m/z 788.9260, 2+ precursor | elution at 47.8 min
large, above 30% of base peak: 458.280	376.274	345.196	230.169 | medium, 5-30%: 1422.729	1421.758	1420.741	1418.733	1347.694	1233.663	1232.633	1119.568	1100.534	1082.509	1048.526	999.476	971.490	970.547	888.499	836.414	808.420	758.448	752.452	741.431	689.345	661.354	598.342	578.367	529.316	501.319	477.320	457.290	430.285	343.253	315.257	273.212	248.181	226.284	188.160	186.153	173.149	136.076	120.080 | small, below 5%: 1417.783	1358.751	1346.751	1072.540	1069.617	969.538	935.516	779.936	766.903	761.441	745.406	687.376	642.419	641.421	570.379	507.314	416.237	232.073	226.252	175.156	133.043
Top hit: [TMT6plex]-DLAC[Carbamidomethyl]FYTTK[TMT6plex] (high)
PTMs: a TMT 6/10/11-plex tag on the N-terminus, carbamidomethylation on C4 and a TMT 6/10/11-plex tag on K9
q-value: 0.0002
From protein: DnaJ homolog subfamily C member 13 (DNAJC13, O75165)
Taxon: Homo sapiens
Neutral mass: 1575.837 Da
Residues whose order the peaks leave open: none
Peak identities: 120.080 is imm(F) | 133.043 is imm(C(cam)) | 136.076 is imm(Y) | 230.169 is tag ion | 232.073 is int(AC[Carbamidomethyl]) | 345.196 is b(1) | 376.274 is y(1) | 430.285 is a(2) | 458.280 is b(2) | 477.320 is y(2) | 501.319 is a(3) | 529.316 is b(3) | 578.367 is y(3) | 661.354 is a(4) | 689.345 is b(4) | 741.431 is y(4) | 808.420 is a(5) | 836.414 is b(5) | 888.499 is y(5) | 999.476 is b(6) | 1048.526 is y(6) | 1082.509 is b(7)-H2O | 1100.534 is b(7) | 1119.568 is y(7)

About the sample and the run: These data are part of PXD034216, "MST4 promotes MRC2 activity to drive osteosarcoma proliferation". The sample material stems from Homo sapiens. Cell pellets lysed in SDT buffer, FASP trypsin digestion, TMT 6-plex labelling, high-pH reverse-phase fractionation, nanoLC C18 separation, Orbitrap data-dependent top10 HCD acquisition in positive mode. Sample details: strain: SaOS-2; material: osteosarcoma cells; tmt mix: MST4 overexpression and empty vector control, three replicates each. Digested with trypsin. Acquired on Orbitrap Fusion with HCD.